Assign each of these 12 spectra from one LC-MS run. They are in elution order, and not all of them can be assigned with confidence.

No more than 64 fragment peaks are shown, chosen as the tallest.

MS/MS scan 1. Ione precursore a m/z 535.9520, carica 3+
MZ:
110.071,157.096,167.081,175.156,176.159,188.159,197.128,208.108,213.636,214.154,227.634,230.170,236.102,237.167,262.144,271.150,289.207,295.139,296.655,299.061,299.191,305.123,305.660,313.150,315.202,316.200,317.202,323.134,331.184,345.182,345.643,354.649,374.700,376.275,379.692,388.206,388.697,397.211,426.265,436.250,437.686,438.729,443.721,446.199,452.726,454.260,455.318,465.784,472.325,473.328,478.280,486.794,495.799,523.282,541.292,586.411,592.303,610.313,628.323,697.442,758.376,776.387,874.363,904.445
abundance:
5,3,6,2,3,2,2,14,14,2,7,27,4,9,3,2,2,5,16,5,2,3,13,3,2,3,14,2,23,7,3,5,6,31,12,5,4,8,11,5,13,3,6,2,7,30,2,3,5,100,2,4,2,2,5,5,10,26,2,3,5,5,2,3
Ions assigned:
376.275: y(1)
473.328: y(2)
237.167: y(2) 2+
586.411: y(3)
317.202: b(1)
454.260: b(2)
227.634: b(2) 2+
541.292: b(3)
271.150: b(3) 2+
354.649: b(4) 2+
455.318: y(2)-H2O
697.442: y(4)-NH3
436.250: b(2)-H2O
523.282: b(3)-H2O
262.144: b(3)-H2O 2+
610.313: b(4)-H3PO4
305.660: b(4)-H3PO4 2+
345.643: b(4)-H2O 2+
874.363: b(6)-H2O
437.686: b(6)-H2O 2+
289.207: a(1)
426.265: a(2)
295.139: internal PSQ-H2O
313.150: internal PSQ
110.071: H immonium
230.170: intact tag
Peptide: [TMT6plex]-SHSS[Phospho]PSQIPK[TMT6plex] (confidence 0.95)
From protein: Inactive tyrosine-protein kinase PEAK1 (PEAK1, Q9H792) | Taxon: Homo sapiens

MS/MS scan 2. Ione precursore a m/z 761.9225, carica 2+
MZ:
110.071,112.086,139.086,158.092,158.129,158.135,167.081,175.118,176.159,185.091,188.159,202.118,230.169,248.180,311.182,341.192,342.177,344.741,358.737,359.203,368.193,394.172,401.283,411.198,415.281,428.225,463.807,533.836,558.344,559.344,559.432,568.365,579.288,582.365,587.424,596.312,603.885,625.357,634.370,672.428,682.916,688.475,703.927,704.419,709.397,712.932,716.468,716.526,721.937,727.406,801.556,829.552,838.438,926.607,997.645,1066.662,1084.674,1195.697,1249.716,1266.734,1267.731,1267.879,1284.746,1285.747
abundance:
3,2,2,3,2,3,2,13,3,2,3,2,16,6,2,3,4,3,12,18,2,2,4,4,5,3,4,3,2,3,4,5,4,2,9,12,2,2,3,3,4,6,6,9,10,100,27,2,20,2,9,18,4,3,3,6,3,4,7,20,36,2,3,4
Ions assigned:
175.118: y(1)
359.203: y(3)
587.424: b(1)
716.468: b(2)
829.552: b(3)
926.607: b(4)
463.807: b(4) 2+
997.645: b(5)
158.092: y(1)-NH3
341.192: y(3)-H2O
342.177: y(3)-NH3
428.225: y(4)-H3PO4
596.312: y(6)-H3PO4
709.397: y(7)-H3PO4
838.438: y(8)-H3PO4
1066.662: b(6)-H3PO4
533.836: b(6)-H3PO4 2+
582.365: b(7)-H3PO4 2+
559.432: a(1)
688.475: a(2)
801.556: a(3)
712.932: precursor-H3PO4 2+
167.081: internal PS-H2O
185.091: internal PS
112.086: R-NH3 immonium
230.169: intact tag
Peptide: [TMT6plex]-K[TMT6plex]EIPAS[Phospho]PSR (confidence 0.99)
From protein: G2 and S phase-expressed protein 1 (GTSE1, Q9NYZ3) | Taxon: Homo sapiens

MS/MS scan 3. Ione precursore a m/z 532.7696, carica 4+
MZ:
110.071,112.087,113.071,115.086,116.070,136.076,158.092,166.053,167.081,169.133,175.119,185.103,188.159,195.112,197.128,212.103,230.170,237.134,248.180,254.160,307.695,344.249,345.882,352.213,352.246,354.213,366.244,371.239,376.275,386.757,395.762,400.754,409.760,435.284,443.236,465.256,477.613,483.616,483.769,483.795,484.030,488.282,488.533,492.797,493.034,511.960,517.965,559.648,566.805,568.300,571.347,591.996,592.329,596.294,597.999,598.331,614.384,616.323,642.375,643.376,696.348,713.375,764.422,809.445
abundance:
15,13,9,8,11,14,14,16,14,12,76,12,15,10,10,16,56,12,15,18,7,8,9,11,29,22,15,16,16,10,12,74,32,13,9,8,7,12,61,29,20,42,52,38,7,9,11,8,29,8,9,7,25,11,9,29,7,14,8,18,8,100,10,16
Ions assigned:
175.119: y(1)
371.239: y(3)
616.323: y(5)
713.375: y(6)
483.769: y(8) 2+
366.244: b(3) 2+
158.092: y(1)-NH3
354.213: y(3)-NH3
696.348: y(6)-NH3
566.805: y(10)-H3PO4 2+
400.754: b(4)-H3PO4 2+
465.256: internal PRPN
596.294: internal PRPNM
112.087: R-NH3 immonium
230.170: intact tag
Peptide: [TMT6plex]-GSK[TMT6plex]S[Phospho]PS[Phospho]PRPNMPVR (confidence 0.98)
From protein: 3'-5' RNA helicase YTHDC2 (YTHDC2, Q9H6S0) | Taxon: Homo sapiens

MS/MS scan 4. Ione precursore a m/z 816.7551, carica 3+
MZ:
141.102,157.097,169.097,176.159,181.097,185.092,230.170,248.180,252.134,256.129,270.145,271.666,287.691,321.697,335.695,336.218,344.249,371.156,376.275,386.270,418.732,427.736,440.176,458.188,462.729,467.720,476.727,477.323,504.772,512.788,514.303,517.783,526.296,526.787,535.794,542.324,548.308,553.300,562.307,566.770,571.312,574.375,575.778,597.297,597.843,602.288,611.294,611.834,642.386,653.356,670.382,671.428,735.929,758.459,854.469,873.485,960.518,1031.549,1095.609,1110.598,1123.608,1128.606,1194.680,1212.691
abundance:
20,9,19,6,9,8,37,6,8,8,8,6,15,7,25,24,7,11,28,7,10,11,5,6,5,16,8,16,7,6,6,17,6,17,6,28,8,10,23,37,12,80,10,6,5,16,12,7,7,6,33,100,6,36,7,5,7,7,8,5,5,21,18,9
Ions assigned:
376.275: y(1)
477.323: y(2)
574.375: y(3)
287.691: y(3) 2+
671.428: y(4)
336.218: y(4) 2+
758.459: y(5)
873.485: y(6)
960.518: y(7)
1031.549: y(8)
1128.606: y(9)
386.270: b(1)
476.727: b(6) 2+
575.778: b(8) 2+
611.294: b(9) 2+
1110.598: y(9)-H2O
542.324: b(3)-H3PO4
271.666: b(3)-H3PO4 2+
670.382: b(4)-H3PO4
335.695: b(4)-H3PO4 2+
854.469: b(6)-H3PO4
427.736: b(6)-H3PO4 2+
467.720: b(6)-H2O 2+
526.787: b(8)-H3PO4 2+
566.770: b(8)-H2O 2+
1123.608: b(9)-H3PO4
562.307: b(9)-H3PO4 2+
602.288: b(9)-H2O 2+
611.834: b(10)-H3PO4 2+
141.102: internal PA-CO
157.097: internal PS-CO
169.097: internal PA
185.092: internal PS
252.134: internal PTA-H2O
256.129: internal PAS
270.145: internal PTA
371.156: internal PASD
458.188: internal PASDS
553.300: internal PSPTAV
230.170: intact tag
Peptide: [TMT6plex]-RSS[Phospho]QPSPTAVPASDSPPTK[TMT6plex] (confidence 0.60) / [TMT6plex]-RS[Phospho]SQPSPTAVPASDSPPTK[TMT6plex] (confidence 0.35)
From protein: MAP7 domain-containing protein 1 (MAP7D1, Q3KQU3) | Taxon: Homo sapiens

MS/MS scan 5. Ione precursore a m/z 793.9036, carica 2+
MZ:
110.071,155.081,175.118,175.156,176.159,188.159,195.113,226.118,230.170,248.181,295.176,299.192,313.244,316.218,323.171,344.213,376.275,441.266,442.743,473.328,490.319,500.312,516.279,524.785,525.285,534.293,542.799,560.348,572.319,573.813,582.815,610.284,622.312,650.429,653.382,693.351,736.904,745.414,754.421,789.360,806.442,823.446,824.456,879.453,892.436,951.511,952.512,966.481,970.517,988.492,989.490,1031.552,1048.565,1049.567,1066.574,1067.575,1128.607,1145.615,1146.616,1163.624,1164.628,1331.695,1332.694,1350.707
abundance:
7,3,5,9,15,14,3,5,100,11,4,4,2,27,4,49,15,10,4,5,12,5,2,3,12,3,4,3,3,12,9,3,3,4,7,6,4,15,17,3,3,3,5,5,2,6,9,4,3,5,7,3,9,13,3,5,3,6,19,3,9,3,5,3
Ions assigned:
376.275: y(1)
490.319: y(2)
653.382: y(3)
344.213: b(1)
441.266: b(2)
823.446: y(5)-H3PO4
951.511: y(7)-H3PO4
1048.565: y(8)-H3PO4
524.785: y(8)-H3PO4 2+
1145.615: y(9)-H3PO4
316.218: a(1)
226.118: internal PGA
323.171: internal PPGA
230.170: intact tag
Peptide: [TMT6plex]-NPPGAS[Phospho]TYNK[TMT6plex] (confidence 0.95) / [TMT6plex]-NPPGAST[Phospho]YNK[TMT6plex] (confidence 0.05)
From protein: Heterogeneous nuclear ribonucleoprotein U-like protein 1 (HNRNPUL1, Q9BUJ2) | Taxon: Homo sapiens

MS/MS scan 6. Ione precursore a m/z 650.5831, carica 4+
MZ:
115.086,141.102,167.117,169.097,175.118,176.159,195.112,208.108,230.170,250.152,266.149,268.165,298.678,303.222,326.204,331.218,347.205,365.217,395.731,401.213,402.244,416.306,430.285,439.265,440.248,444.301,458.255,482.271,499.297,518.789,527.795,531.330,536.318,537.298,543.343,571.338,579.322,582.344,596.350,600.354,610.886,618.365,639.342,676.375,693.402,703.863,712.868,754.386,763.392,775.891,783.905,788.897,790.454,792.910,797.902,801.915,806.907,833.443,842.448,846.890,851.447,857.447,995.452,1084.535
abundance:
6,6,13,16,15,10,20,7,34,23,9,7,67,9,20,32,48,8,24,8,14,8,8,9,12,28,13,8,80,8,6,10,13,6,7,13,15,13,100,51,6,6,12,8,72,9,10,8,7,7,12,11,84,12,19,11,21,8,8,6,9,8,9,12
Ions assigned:
175.118: y(1)
402.244: y(4)
499.297: y(5)
250.152: y(5) 2+
596.350: y(6)
298.678: y(6) 2+
693.402: y(7)
347.205: y(7) 2+
790.454: y(8)
395.731: y(8) 2+
331.218: b(1)
444.301: b(2)
531.330: b(3)
618.365: b(4)
482.271: y(5)-NH3
579.322: y(6)-NH3
676.375: y(7)-NH3
600.354: b(4)-H2O
527.795: b(8)-H3PO4 2+
712.868: b(12)-H3PO4 2+
763.392: b(13)-H3PO4 2+
806.907: b(14)-H3PO4 2+
846.890: b(14)-H2O 2+
303.222: a(1)
416.306: a(2)
141.102: internal PA-CO
167.117: internal PP-CO
169.097: internal PA
195.112: internal PP
266.149: internal PPA
268.165: internal PAV
365.217: internal PPAV
230.170: intact tag
Peptide: [TMT6plex]-TLSSPS[Phospho]NRPSGETSVPPPPAVGR (confidence 0.50) / [TMT6plex]-TLSS[Phospho]PSNRPSGETSVPPPPAVGR (confidence 0.40)
From protein: Ataxin-2-like protein (ATXN2L, Q8WWM7) | Taxon: Homo sapiens

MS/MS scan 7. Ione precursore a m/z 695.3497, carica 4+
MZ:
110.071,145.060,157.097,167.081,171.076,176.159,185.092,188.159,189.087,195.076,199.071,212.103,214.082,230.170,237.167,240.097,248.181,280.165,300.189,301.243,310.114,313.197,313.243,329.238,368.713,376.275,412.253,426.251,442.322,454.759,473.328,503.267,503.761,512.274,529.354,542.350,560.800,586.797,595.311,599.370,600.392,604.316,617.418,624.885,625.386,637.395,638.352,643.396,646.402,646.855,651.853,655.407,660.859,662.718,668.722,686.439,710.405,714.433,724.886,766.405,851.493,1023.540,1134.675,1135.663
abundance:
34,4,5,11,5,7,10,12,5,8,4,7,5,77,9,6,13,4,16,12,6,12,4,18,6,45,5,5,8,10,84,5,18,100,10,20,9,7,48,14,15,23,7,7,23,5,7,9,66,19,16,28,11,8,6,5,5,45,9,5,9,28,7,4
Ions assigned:
376.275: y(1)
473.328: y(2)
237.167: y(2) 2+
329.238: b(1)
442.322: b(2)
529.354: b(3)
600.392: b(4)
714.433: b(5)
851.493: b(6)
426.251: b(6) 2+
454.759: b(7) 2+
1023.540: b(8)
512.274: b(8) 2+
560.800: b(9) 2+
604.316: b(10) 2+
660.859: b(11) 2+
724.886: b(12) 2+
542.350: y(3)-H3PO4
643.396: y(4)-H3PO4
503.267: b(8)-H2O 2+
503.761: b(8)-NH3 2+
595.311: b(10)-H2O 2+
651.853: b(11)-H2O 2+
766.405: b(13)-H2O 2+
301.243: a(1)
686.439: a(5)
145.060: internal SG
157.097: internal PS-CO
167.081: internal PS-H2O
171.076: internal TS-H2O
185.092: internal PS
189.087: internal TS
310.114: internal HGD
110.071: H immonium
230.170: intact tag
Peptide: [TMT6plex]-VLSANHGDPSIQTSGSEQTS[Phospho]PK[TMT6plex] (confidence 0.95)
From protein: Protein bicaudal C homolog 1 (BICC1, Q9H694) | Taxon: Homo sapiens

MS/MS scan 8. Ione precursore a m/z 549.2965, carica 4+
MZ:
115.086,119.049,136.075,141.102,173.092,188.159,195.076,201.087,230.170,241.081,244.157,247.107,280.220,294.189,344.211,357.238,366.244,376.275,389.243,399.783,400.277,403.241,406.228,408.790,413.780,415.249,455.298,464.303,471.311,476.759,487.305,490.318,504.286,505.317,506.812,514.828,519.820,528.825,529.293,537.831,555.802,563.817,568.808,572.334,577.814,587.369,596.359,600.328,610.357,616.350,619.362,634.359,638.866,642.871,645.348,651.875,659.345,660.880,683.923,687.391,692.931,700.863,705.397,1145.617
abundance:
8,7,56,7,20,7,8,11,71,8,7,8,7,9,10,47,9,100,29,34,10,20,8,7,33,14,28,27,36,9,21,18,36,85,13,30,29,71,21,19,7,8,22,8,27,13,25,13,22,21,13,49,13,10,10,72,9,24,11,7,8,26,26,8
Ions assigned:
376.275: y(1)
505.317: y(2)
634.359: y(3)
705.397: y(4)
406.228: b(3) 2+
577.814: b(6) 2+
659.345: b(7) 2+
487.305: y(2)-H2O
244.157: y(2)-H2O 2+
616.350: y(3)-H2O
687.391: y(4)-H2O
357.238: b(3)-H3PO4 2+
413.780: b(4)-H3PO4 2+
464.303: b(5)-H3PO4 2+
504.286: b(5)-H2O 2+
528.825: b(6)-H3PO4 2+
568.808: b(6)-H2O 2+
610.357: b(7)-H3PO4 2+
660.880: b(8)-H3PO4 2+
700.863: b(8)-H2O 2+
173.092: internal TA
201.087: internal AE
136.075: Y immonium
230.170: intact tag
Peptide: [TMT6plex]-K[TMT6plex]GS[Phospho]ITEYTAAEEK[TMT6plex] (confidence 0.98)
From protein: BCL2/adenovirus E1B 19 kDa protein-interacting protein 2 (BNIP2, Q12982) | Taxon: Homo sapiens

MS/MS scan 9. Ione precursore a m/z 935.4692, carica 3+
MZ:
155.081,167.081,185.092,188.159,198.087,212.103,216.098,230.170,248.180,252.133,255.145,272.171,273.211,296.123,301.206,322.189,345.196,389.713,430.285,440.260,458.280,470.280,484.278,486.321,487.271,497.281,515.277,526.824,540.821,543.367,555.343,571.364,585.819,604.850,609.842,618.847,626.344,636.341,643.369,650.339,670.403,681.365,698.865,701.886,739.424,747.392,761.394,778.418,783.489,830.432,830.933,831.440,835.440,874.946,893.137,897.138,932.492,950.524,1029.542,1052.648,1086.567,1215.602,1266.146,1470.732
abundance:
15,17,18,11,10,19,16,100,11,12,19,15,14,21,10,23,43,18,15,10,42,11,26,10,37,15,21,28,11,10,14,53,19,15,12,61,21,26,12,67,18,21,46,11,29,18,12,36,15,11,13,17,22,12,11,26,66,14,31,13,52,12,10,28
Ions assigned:
272.171: y(2)
440.260: y(4)
497.281: y(5)
681.365: y(7)
778.418: y(8)
389.713: y(8) 2+
835.440: y(9)
932.492: y(10)
1029.542: y(11)
515.277: y(11) 2+
1086.567: y(12)
1215.602: y(13)
1470.732: y(16)
301.206: b(1)
487.271: b(3)
643.369: b(4)
322.189: b(4) 2+
484.278: b(7) 2+
540.821: b(8) 2+
255.145: y(2)-NH3
761.394: y(8)-NH3
626.344: b(4)-NH3
739.424: b(5)-NH3
950.524: b(7)-NH3
618.847: b(10)-H3PO4 2+
273.211: a(1)
155.081: internal GP
167.081: internal PS-H2O
185.092: internal PS
212.103: internal PN
252.133: internal GPP
230.170: intact tag
Peptide: [TMT6plex]-AADRLPNLSS[Phospho]PSAEGPPGPPSGPAPR (confidence 0.85) / [TMT6plex]-AADRLPNLS[Phospho]SPSAEGPPGPPSGPAPR (confidence 0.15)
From protein: Target of Myb1 membrane trafficking protein (TOM1, O60784) | Taxon: Homo sapiens

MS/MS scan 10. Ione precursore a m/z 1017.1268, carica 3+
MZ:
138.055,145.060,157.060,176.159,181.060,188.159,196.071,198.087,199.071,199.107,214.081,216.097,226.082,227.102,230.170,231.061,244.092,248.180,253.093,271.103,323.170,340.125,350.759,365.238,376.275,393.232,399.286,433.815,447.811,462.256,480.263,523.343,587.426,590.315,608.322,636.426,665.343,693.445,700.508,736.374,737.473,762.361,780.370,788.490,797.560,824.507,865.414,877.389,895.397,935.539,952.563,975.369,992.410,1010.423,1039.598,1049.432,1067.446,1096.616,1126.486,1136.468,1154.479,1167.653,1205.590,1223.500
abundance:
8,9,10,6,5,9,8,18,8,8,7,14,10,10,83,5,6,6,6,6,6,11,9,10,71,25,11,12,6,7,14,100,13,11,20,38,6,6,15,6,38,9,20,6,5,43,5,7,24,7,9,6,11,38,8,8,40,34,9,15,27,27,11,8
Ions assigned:
376.275: y(1)
523.343: y(2)
636.426: y(3)
737.473: y(4)
824.507: y(5)
952.563: y(6)
1039.598: y(7)
1096.616: y(8)
1167.653: y(9)
393.232: b(1)
480.263: b(2)
608.322: b(3)
665.343: b(4)
780.370: b(5)
895.397: b(6)
1010.423: b(7)
1067.446: b(8)
1154.479: b(9)
935.539: y(6)-NH3
1126.486: y(21)-H2O 2+
462.256: b(2)-H2O
590.315: b(3)-H2O
762.361: b(5)-H2O
877.389: b(6)-H2O
992.410: b(7)-H2O
1049.432: b(8)-H2O
1136.468: b(9)-H2O
1223.500: b(10)-H2O
365.238: a(1)
145.060: internal GS
198.087: internal SQ-H2O
216.097: internal SQ
231.061: internal DD
230.170: intact tag
Peptide: [TMT6plex]-YSQGDDDGSSSS[Phospho]GGSSVAGSQSTLFK[TMT6plex] (confidence 0.20) / [TMT6plex]-YSQGDDDGSSS[Phospho]SGGSSVAGSQSTLFK[TMT6plex] (confidence 0.20) / [TMT6plex]-YSQGDDDGSS[Phospho]SSGGSSVAGSQSTLFK[TMT6plex] (confidence 0.20) / [TMT6plex]-YSQGDDDGSSSSGGS[Phospho]SVAGSQSTLFK[TMT6plex] (confidence 0.15) / none of these (confidence 0.25)

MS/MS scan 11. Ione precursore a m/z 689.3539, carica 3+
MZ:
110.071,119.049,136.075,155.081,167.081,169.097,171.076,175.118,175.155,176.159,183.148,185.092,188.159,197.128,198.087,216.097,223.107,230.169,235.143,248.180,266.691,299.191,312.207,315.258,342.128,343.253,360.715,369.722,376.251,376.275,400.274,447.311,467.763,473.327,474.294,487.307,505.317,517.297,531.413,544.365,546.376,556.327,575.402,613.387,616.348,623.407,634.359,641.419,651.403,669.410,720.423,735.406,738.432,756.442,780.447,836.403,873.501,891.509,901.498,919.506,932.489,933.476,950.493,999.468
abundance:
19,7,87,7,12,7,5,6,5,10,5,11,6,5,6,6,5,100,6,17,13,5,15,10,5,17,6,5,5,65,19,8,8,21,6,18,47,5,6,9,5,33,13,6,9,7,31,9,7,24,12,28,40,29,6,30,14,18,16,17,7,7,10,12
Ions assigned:
376.275: y(1)
505.317: y(2)
634.359: y(3)
735.406: y(4)
950.493: y(6)
343.253: b(1)
400.274: b(2)
487.307: b(3)
616.348: y(3)-H2O
932.489: y(6)-H2O
933.476: y(6)-NH3
556.327: b(4)-H3PO4
669.410: b(5)-H3PO4
756.442: b(6)-H3PO4
836.403: b(6)-H2O
919.506: b(7)-H3PO4
999.468: b(7)-H2O
315.258: a(1)
198.087: internal NT-H2O
216.097: internal NT
136.075: Y immonium
230.169: intact tag
Peptide: [TMT6plex]-IGSS[Phospho]LSYVNTTEEK[TMT6plex] (confidence 0.75) / [TMT6plex]-IGS[Phospho]SLSYVNTTEEK[TMT6plex] (confidence 0.20)
From protein: Ubiquitin carboxyl-terminal hydrolase 32 (USP32, Q8NFA0) | Taxon: Homo sapiens

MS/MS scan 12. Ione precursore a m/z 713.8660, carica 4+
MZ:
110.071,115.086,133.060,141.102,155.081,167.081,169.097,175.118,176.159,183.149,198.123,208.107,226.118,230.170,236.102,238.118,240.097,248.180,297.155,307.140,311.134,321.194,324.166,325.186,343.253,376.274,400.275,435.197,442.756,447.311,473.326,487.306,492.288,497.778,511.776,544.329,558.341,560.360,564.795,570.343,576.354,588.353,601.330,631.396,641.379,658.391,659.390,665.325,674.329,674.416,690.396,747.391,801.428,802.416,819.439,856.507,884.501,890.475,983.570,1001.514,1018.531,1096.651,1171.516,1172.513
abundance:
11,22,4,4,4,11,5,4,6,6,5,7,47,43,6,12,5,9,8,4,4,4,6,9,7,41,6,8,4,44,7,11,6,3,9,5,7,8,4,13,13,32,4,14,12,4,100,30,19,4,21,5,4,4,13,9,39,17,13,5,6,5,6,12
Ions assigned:
376.274: y(1)
447.311: y(2)
576.354: y(3)
690.396: y(4)
819.439: y(5)
890.475: y(6)
1018.531: y(7)
343.253: b(1)
400.275: b(2)
487.306: b(3)
588.353: b(4)
659.390: b(5)
884.501: b(7)
983.570: b(8)
1096.651: b(9)
558.341: y(3)-H2O
801.428: y(5)-H2O
802.416: y(5)-NH3
1001.514: y(7)-NH3
564.795: y(8)-H2O 2+
570.343: b(4)-H2O
641.379: b(5)-H2O
560.360: a(4)
631.396: a(5)
856.507: a(7)
141.102: internal AP-CO
169.097: internal AP
198.123: internal PQ-CO
226.118: internal PQ
297.155: internal APQ
325.186: internal PQV
230.170: intact tag
Peptide: [TMT6plex]-LGSTAPQVLSTSS[Phospho]PAQQAENEAK[TMT6plex] (confidence 0.60) / [TMT6plex]-LGSTAPQVLS[Phospho]TSSPAQQAENEAK[TMT6plex] (confidence 0.15) / [TMT6plex]-LGSTAPQVLSTS[Phospho]SPAQQAENEAK[TMT6plex] (confidence 0.15) / [TMT6plex]-LGSTAPQVLST[Phospho]SSPAQQAENEAK[TMT6plex] (confidence 0.10)
From protein: NSFL1 cofactor p47 (NSFL1C, Q9UNZ2) | Taxon: Homo sapiens

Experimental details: Source species: Homo sapiens. Experimental condition: material: biliary tract cancer cells; strain: KKU-100; time: 30 min; extract: Fe(III)-IMAC phosphopeptide enrichment. Protease for the digest: trypsin. The peptides were measured on Q Exactive.